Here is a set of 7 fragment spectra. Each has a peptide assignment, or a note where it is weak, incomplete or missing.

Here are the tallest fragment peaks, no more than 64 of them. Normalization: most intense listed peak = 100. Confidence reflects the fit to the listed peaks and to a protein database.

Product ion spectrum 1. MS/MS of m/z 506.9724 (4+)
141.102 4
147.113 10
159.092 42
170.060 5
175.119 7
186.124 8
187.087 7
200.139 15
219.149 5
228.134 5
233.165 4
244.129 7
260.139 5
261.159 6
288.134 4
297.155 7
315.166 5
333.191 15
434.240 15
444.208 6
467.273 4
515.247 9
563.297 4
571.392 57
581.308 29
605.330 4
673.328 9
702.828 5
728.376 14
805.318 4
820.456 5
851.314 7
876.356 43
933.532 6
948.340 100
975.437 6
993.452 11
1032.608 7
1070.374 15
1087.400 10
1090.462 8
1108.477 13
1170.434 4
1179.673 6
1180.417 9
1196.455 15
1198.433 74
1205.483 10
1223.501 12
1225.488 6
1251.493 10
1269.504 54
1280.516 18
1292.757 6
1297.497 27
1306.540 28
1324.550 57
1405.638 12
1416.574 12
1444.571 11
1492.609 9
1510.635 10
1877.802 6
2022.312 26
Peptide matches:
- GKEEAWTDDQVFFTWK with a calcium ion in place of two protons (+37.947 Da) (unlocalised) [90%]
Precursor neutral mass: 2023.860 Da
Peaks accounted for:
141.102 4 ?
147.113 10 y1
159.092 42 W immonium
170.060 5 ?
175.119 7 ?
186.124 8 b2
187.087 7 ?
200.139 15 QV-CO internal
219.149 5 ?
228.134 5 QV internal
233.165 4 ?
244.129 7 ?
260.139 5 WT-CO internal
261.159 6 ?
288.134 4 WT internal
297.155 7 b3-H2O
315.166 5 b3
333.191 15 y2
434.240 15 y3
444.208 6 b4
467.273 4 ?
515.247 9 b5
563.297 4 y4-H2O
571.392 57 ?
581.308 29 y4
605.330 4 ?
673.328 9 ?
702.828 5 ?
728.376 14 y5
805.318 4 ?
820.456 5 ?
851.314 7 ?
876.356 43 ?
933.532 6 ?
948.340 100 ?
975.437 6 ?
993.452 11 ?
1032.608 7 ?
1070.374 15 b9
1087.400 10 ?
1090.462 8 ?
1108.477 13 ?
1170.434 4 a10
1179.673 6 ?
1180.417 9 b10-H2O
1196.455 15 ?
1198.433 74 b10
1205.483 10 y9-H2O
1223.501 12 y9
1225.488 6 ?
1251.493 10 ?
1269.504 54 a11
1280.516 18 ?
1292.757 6 ?
1297.497 27 b11
1306.540 28 y10-H2O
1324.550 57 y10
1405.638 12 ?
1416.574 12 a12
1444.571 11 b12
1492.609 9 y11-H2O
1510.635 10 y11
1877.802 6 ?
2022.312 26 ?

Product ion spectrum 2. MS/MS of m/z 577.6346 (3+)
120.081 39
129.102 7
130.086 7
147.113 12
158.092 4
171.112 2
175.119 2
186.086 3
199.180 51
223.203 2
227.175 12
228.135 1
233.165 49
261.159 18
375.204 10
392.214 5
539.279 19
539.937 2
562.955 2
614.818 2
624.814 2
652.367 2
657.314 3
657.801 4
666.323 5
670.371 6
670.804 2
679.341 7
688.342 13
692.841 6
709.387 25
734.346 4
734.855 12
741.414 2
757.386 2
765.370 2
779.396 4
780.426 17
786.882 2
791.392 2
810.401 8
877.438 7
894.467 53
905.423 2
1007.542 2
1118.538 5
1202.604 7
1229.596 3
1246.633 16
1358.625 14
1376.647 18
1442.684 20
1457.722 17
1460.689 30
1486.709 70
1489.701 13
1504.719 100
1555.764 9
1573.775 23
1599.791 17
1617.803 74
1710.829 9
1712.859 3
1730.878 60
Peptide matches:
- IIEEGPITVAPPETVK with a calcium ion in place of two protons (+37.947 Da) (unlocalised) [30%]
Precursor neutral mass: 1729.882 Da
Peaks accounted for:
120.081 39 ?
129.102 7 y1-H2O
130.086 7 y1-NH3
147.113 12 y1
158.092 4 ?
171.112 2 VA internal
175.119 2 ?
186.086 3 ?
199.180 51 a2
223.203 2 ?
227.175 12 b2
228.135 1 ?
233.165 49 ?
261.159 18 ?
375.204 10 ?
392.214 5 ?
539.279 19 ?
539.937 2 y15(3+)
562.955 2 ?
614.818 2 ?
624.814 2 ?
652.367 2 y6-H2O
657.314 3 ?
657.801 4 ?
666.323 5 ?
670.371 6 y6
670.804 2 ?
679.341 7 y13-H2O(2+)
688.342 13 y13(2+)
692.841 6 ?
709.387 25 ?
734.346 4 ?
734.855 12 ?
741.414 2 y7
757.386 2 ?
765.370 2 ?
779.396 4 ?
780.426 17 ?
786.882 2 ?
791.392 2 ?
810.401 8 ?
877.438 7 ?
894.467 53 ?
905.423 2 ?
1007.542 2 ?
1118.538 5 ?
1202.604 7 ?
1229.596 3 ?
1246.633 16 ?
1358.625 14 ?
1376.647 18 ?
1442.684 20 ?
1457.722 17 ?
1460.689 30 ?
1486.709 70 y14-H2O
1489.701 13 ?
1504.719 100 y14
1555.764 9 ?
1573.775 23 ?
1599.791 17 y15-H2O
1617.803 74 y15
1710.829 9 ?
1712.859 3 ?
1730.878 60 prec

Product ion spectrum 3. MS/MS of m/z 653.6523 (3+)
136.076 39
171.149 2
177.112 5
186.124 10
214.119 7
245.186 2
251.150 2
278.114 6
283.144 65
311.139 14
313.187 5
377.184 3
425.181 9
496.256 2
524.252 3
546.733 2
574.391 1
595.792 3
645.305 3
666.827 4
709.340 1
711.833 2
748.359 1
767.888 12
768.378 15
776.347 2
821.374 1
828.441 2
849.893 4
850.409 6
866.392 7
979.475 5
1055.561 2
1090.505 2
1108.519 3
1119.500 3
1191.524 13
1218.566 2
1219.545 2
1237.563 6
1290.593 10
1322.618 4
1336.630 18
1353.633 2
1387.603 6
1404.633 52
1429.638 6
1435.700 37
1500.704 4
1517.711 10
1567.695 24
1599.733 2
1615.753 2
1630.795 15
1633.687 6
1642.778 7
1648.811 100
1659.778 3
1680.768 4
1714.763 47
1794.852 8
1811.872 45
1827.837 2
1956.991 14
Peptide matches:
- FYNVVVEELPSNVADLL with a calcium ion in place of two protons (+37.947 Da); the site is not settled [90%]
Precursor neutral mass: 1957.935 Da
Peaks accounted for:
136.076 39 Y immonium
171.149 2 ?
177.112 5 ?
186.124 10 NV-CO internal
214.119 7 NV internal
245.186 2 y2
251.150 2 ?
278.114 6 YN internal
283.144 65 a2
311.139 14 b2
313.187 5 NVV internal
377.184 3 YNV internal
425.181 9 b3
496.256 2 a4
524.252 3 b4
546.733 2 ?
574.391 1 ?
595.792 3 ?
645.305 3 ?
666.827 4 ?
709.340 1 ?
711.833 2 ?
748.359 1 ?
767.888 12 ?
768.378 15 ?
776.347 2 ?
821.374 1 ?
828.441 2 y8
849.893 4 ?
850.409 6 ?
866.392 7 ?
979.475 5 ?
1055.561 2 ?
1090.505 2 y10-H2O
1108.519 3 y10
1119.500 3 ?
1191.524 13 ?
1218.566 2 ?
1219.545 2 y11-H2O
1237.563 6 y11
1290.593 10 ?
1322.618 4 ?
1336.630 18 y12
1353.633 2 ?
1387.603 6 ?
1404.633 52 ?
1429.638 6 b12
1435.700 37 y13
1500.704 4 ?
1517.711 10 ?
1567.695 24 ?
1599.733 2 b14
1615.753 2 ?
1630.795 15 y15-H2O
1633.687 6 ?
1642.778 7 ?
1648.811 100 y15
1659.778 3 ?
1680.768 4 ?
1714.763 47 b15
1794.852 8 y16-NH3
1811.872 45 y16
1827.837 2 b16
1956.991 14 ?

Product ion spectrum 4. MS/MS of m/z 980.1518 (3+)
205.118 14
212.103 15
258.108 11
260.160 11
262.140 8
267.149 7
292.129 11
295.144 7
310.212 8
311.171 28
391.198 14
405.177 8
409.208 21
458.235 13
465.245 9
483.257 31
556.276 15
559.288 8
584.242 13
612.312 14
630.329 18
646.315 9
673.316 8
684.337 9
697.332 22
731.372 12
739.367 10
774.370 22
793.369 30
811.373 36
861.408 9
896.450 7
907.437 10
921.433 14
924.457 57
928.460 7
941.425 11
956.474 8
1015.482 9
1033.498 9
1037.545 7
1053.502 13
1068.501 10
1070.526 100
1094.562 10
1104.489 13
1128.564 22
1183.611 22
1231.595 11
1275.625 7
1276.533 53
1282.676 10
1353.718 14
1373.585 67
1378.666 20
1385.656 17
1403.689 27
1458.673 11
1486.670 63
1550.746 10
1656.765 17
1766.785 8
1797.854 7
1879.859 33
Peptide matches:
- LLSD(-18.01)DGDSVGYGDPLVAVLPSFHDINIQ [10%]
- LLSDD(-18.01)GDSVGYGDPLVAVLPSFHDINIQ [10%]
- LLSDDGD(-18.01)SVGYGDPLVAVLPSFHDINIQ [10%]
Precursor neutral mass: 2937.434 Da
Peaks accounted for for the first candidate:
205.118 14 ?
212.103 15 ?
258.108 11 ?
260.160 11 y2
262.140 8 ?
267.149 7 ?
292.129 11 ?
295.144 7 ?
310.212 8 PLV internal
311.171 28 ?
391.198 14 ?
405.177 8 ?
409.208 21 ?
458.235 13 ?
465.245 9 ?
483.257 31 ?
556.276 15 ?
559.288 8 ?
584.242 13 ?
612.312 14 ?
630.329 18 ?
646.315 9 ?
673.316 8 ?
684.337 9 ?
697.332 22 PSFHDI internal
731.372 12 ?
739.367 10 y6
774.370 22 ?
793.369 30 ?
811.373 36 ?
861.408 9 ?
896.450 7 ?
907.437 10 ?
921.433 14 ?
924.457 57 ?
928.460 7 ?
941.425 11 b10
956.474 8 ?
1015.482 9 ?
1033.498 9 ?
1037.545 7 ?
1053.502 13 y9-NH3
1068.501 10 ?
1070.526 100 y9
1094.562 10 ?
1104.489 13 b11
1128.564 22 ?
1183.611 22 y10
1231.595 11 ?
1275.625 7 ?
1276.533 53 b13
1282.676 10 y11
1353.718 14 y12
1373.585 67 b14
1378.666 20 ?
1385.656 17 ?
1403.689 27 ?
1458.673 11 a15
1486.670 63 b15
1550.746 10 ?
1656.765 17 b17
1766.785 8 ?
1797.854 7 ?
1879.859 33 ?

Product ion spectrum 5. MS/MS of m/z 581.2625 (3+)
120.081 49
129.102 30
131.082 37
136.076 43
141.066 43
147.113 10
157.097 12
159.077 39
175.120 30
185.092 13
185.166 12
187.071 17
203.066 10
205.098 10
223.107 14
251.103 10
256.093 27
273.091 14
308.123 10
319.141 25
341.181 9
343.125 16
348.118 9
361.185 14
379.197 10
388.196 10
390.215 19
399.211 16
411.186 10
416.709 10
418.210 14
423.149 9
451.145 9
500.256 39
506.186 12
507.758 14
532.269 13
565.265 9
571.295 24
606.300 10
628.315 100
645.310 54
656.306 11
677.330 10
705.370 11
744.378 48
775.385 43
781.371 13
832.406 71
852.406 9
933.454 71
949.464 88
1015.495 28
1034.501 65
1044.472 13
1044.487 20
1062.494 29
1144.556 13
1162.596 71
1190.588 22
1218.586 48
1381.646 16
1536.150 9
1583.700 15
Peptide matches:
- GTDSYGVT(+27.99)TGFGATSHR [70%]
- GTDS(+27.99)YGVTTGFGATSHR [15%]
Precursor neutral mass: 1740.766 Da
Peaks accounted for for the first candidate:
120.081 49 F immonium
129.102 30 GV-CO internal
131.082 37 a2
136.076 43 Y immonium
141.066 43 b2-H2O
147.113 10 ?
157.097 12 GV internal
159.077 39 b2
175.120 30 y1
185.092 13 ?
185.166 12 ?
187.071 17 ?
203.066 10 DS internal
205.098 10 GF internal
223.107 14 SY-CO internal
251.103 10 SY internal
256.093 27 b3-H2O
273.091 14 ?
308.123 10 SYG internal
319.141 25 ?
341.181 9 ?
343.125 16 b4-H2O
348.118 9 ?
361.185 14 ?
379.197 10 ?
388.196 10 y7(2+)
390.215 19 ?
399.211 16 y3
411.186 10 ?
416.709 10 y8(2+)
418.210 14 ?
423.149 9 DSYG internal
451.145 9 ?
500.256 39 y4
506.186 12 b5-H2O
507.758 14 ?
532.269 13 ?
565.265 9 ?
571.295 24 y5
606.300 10 ?
628.315 100 y6
645.310 54 ?
656.306 11 ?
677.330 10 ?
705.370 11 ?
744.378 48 ?
775.385 43 y7
781.371 13 ?
832.406 71 y8
852.406 9 ?
933.454 71 y9
949.464 88 ?
1015.495 28 ?
1034.501 65 ?
1044.472 13 ?
1044.487 20 y10-H2O
1062.494 29 y10
1144.556 13 ?
1162.596 71 ?
1190.588 22 ?
1218.586 48 y12
1381.646 16 y13
1536.150 9 ?
1583.700 15 y15

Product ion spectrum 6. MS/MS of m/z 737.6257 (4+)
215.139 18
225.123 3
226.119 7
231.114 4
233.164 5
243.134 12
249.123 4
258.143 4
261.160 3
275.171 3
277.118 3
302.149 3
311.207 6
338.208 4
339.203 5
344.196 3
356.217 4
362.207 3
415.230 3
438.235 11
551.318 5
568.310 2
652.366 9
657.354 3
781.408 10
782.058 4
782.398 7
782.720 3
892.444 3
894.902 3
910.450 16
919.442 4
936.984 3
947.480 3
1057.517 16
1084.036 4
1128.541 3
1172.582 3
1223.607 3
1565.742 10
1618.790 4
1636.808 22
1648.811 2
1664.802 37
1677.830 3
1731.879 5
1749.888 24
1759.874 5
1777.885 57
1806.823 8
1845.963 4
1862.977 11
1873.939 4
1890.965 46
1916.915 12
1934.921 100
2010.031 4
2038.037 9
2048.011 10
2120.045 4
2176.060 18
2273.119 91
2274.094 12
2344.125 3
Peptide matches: no reliable match
Precursor neutral mass: 2946.474 Da

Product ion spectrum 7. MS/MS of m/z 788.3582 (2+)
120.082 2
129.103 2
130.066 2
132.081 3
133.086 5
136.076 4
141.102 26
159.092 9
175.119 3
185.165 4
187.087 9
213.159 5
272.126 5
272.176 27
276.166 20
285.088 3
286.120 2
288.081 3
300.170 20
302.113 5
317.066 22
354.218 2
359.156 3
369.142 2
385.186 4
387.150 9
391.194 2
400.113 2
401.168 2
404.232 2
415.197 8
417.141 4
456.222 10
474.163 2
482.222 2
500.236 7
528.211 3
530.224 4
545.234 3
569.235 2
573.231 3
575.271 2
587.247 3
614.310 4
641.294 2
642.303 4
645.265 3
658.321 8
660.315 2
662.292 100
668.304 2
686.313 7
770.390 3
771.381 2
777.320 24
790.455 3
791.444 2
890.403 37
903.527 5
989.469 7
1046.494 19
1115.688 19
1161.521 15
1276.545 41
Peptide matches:
- LWDDGVIDPC(+71.04)DTR [75%]
Precursor neutral mass: 1574.702 Da
Peaks accounted for:
120.082 2 ?
129.103 2 ?
130.066 2 ?
132.081 3 ?
133.086 5 ?
136.076 4 ?
141.102 26 ?
159.092 9 W immonium
175.119 3 y1
185.165 4 VI-CO internal
187.087 9 ?
213.159 5 VI internal
272.126 5 DGV internal
272.176 27 a2
276.166 20 y2
285.088 3 ?
286.120 2 ?
288.081 3 DDG internal
300.170 20 b2
302.113 5 WD internal
317.066 22 ?
354.218 2 ?
359.156 3 ?
369.142 2 ?
385.186 4 ?
387.150 9 DDGV internal
391.194 2 y3
400.113 2 ?
401.168 2 ?
404.232 2 ?
415.197 8 b3
417.141 4 WDD internal
456.222 10 ?
474.163 2 WDDG internal
482.222 2 ?
500.236 7 ?
528.211 3 ?
530.224 4 b4
545.234 3 ?
569.235 2 b5-H2O
573.231 3 ?
575.271 2 ?
587.247 3 b5
614.310 4 ?
641.294 2 ?
642.303 4 ?
645.265 3 y5-NH3
658.321 8 a6
660.315 2 ?
662.292 100 y5
668.304 2 b6-H2O
686.313 7 b6
770.390 3 ?
771.381 2 ?
777.320 24 y6
790.455 3 ?
791.444 2 ?
890.403 37 y7
903.527 5 ?
989.469 7 y8
1046.494 19 y9
1115.688 19 ?
1161.521 15 y10
1276.545 41 y11

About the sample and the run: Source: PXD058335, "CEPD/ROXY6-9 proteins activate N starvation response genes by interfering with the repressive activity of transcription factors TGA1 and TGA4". Sample species: Arabidopsis thaliana. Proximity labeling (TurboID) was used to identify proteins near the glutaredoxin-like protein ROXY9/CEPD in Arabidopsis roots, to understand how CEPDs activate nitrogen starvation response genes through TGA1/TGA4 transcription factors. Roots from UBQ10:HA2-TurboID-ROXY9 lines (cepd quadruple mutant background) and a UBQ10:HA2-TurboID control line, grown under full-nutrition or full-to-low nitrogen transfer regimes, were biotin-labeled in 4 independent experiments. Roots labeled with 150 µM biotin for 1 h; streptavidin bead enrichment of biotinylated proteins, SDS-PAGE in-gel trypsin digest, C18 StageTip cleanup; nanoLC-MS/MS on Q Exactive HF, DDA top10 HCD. The enzyme used for digestion was trypsin. Which instrument? Q Exactive HF. Fragment peaks have been charge-reduced to 1+ wherever their charge could be determined.